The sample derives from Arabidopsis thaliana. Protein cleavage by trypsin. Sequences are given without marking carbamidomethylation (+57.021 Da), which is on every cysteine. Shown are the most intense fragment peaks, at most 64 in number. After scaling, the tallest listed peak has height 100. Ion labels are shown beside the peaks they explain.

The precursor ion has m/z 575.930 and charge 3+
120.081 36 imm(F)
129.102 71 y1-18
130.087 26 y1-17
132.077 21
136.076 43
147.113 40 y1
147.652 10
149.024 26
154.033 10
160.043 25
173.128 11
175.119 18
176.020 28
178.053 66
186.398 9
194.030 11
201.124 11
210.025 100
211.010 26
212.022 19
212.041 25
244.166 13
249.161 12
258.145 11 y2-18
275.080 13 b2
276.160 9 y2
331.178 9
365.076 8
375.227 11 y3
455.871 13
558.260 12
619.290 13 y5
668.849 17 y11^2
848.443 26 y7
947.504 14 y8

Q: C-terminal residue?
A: K = lysine.

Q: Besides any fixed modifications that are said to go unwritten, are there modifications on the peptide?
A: No, nothing to report.

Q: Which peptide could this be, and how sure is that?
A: NCDNFQVTKEDVEK
ID confidence: near certain

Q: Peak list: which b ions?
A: b2.